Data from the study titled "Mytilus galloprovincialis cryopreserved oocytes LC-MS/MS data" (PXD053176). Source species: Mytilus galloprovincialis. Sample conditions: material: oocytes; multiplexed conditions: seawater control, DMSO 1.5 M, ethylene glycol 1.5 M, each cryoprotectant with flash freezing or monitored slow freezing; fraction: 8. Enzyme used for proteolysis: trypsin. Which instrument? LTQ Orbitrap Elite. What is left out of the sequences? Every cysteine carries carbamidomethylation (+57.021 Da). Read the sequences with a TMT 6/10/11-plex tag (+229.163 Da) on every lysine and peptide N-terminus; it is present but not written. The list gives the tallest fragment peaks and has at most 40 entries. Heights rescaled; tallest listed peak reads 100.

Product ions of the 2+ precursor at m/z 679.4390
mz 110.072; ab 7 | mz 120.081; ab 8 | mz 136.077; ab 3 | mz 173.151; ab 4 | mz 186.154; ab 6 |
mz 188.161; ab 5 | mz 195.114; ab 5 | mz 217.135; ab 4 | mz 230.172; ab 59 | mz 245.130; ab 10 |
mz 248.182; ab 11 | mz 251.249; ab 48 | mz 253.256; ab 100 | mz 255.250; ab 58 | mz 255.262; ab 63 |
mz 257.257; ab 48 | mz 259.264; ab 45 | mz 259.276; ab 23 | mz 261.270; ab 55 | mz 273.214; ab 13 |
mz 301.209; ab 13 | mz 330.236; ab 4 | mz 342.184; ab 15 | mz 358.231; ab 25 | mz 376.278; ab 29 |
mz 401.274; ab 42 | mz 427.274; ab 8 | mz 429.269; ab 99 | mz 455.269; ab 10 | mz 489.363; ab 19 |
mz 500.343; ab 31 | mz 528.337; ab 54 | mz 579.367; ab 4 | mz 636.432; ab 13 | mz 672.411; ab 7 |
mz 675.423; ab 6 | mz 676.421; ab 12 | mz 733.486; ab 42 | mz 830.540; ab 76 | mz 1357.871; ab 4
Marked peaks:
  120.08 F immonium
  195.11 int. PP
  217.14 int. PF-CO
  230.17 cleaved tag
  245.13 int. PF
  273.21 a1+
  301.21 b1+
  330.24 a2+
  342.18 int. PPF
  358.23 b2+
  376.28 y1+
  401.27 a3+
  429.27 b3+
  455.27 int. PPFI
  489.36 y2+
  500.34 a4+
  528.34 b4+
  636.43 y3+
  733.49 y4+
  830.54 y5+
  1357.87 prec+
Best candidate: AGAVPPFIK (confidence 0.99)
Chemical formula: C60[13C]8H110N12[15N]2O14 | Calculated mass: 1356.8535 Da | Error: +7.3 ppm | Explained intensity: 53% | Backbone bonds with an ion: 8 of 8 | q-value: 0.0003 | Source protein: Importin subunit alpha (MGAL_10B076265, A0A8B6CGX8) | Protein positions: 155-163 | Order taken from the database: none